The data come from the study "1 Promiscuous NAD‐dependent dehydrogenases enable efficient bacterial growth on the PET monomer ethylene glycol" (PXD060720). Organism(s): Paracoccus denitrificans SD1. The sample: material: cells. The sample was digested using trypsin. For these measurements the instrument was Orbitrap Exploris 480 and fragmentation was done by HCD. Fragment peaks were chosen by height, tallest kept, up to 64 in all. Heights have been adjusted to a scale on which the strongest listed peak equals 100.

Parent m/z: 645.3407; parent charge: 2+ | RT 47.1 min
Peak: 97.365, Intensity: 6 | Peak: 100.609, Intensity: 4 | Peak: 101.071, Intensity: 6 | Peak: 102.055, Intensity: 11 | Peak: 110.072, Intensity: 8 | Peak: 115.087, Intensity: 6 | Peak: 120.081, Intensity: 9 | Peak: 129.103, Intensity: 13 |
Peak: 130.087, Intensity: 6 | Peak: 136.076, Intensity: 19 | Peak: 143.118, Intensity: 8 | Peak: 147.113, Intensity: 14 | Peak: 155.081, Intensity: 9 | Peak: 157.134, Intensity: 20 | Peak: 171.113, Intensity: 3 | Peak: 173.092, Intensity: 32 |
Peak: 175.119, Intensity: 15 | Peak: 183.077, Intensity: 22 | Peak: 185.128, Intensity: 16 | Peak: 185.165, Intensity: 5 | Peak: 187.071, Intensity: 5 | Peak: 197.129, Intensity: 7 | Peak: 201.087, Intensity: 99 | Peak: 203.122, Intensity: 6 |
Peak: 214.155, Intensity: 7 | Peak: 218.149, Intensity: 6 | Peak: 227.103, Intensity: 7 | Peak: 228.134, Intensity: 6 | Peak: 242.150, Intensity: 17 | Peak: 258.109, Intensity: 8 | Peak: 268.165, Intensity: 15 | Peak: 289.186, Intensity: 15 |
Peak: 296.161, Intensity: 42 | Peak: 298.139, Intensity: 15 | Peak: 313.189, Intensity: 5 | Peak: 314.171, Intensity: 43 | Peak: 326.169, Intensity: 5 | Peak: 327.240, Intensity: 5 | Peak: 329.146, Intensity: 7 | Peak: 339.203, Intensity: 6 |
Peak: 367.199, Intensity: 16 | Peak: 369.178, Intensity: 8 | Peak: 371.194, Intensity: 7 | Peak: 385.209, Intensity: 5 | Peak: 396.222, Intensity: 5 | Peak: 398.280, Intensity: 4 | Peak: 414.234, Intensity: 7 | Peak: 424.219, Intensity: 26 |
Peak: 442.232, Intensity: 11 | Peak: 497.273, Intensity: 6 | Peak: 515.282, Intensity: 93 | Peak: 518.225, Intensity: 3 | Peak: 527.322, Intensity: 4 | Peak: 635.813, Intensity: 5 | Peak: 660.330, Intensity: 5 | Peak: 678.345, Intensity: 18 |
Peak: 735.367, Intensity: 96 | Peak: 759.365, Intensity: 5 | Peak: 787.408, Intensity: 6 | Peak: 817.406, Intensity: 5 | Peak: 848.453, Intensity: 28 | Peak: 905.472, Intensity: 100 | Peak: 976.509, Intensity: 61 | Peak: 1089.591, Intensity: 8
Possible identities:
1) EALAGLGYPEAAK (prob. 99%)
Modified residues: none; Theoretical neutral mass: 1288.6663 Da; Mass error: +0.4 ppm; Explained intensity: 83%; Bond coverage: 10 of 12; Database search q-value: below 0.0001; Source protein: Propionyl-CoA synthetase (Pden_2225, A1B473); Protein positions: 620-632; Organism: Paracoccus denitrificans; Measured neutral mass: 1288.667 Da; Stretches of unproven order: E1-A2, P9-E10
Matched peaks: 102.055: a1; 129.103: y1-18; 130.087: y1-17; 136.076: immonium Y; 143.118: internal-GL-28; 147.113: y1; 157.134: internal-AL-28; 171.113: internal-GL; 173.092: a2; 183.077: b2-18; 185.128: internal-AL; 201.087: b2; 218.149: y2; 227.103: internal-PE; 228.134: internal-GLG; 242.150: internal-LAG; 289.186: y3; 296.161: b3-18; 298.139: internal-PEA; 313.189: internal-ALAG; 314.171: b3; 367.199: b4-18; 369.178: internal-PEAA; 385.209: b4; 414.234: a5; 424.219: b5-18; 442.232: b5; 497.273: y5-18; 515.282: y5; 660.330: y6-18; 678.345: y6; 735.367: y7; 848.453: y8; 905.472: y9; 976.509: y10; 1089.591: y11